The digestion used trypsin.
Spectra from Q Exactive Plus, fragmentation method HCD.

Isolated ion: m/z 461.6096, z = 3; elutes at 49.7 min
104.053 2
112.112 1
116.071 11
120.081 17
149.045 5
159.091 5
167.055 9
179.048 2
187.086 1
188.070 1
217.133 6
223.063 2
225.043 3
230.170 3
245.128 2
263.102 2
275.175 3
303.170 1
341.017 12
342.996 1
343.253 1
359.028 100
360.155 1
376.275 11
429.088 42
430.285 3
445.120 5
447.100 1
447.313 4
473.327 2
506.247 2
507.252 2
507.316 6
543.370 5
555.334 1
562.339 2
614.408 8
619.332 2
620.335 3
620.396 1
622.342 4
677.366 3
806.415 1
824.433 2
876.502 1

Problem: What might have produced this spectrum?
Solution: [+229.1629]-LSLAFDMK[+229.1629] 0.99

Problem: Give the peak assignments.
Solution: 104.053 = imm. M, 120.081 = imm. F, 230.170 = whole tag, 343.253 = b1, 376.275 = y1, 430.285 = b2, 507.316 = y2, 543.370 = b3, 614.408 = b4, 622.342 = y3, 876.502 = b6

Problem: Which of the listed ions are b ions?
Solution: b1, b2, b3, b4 and b6.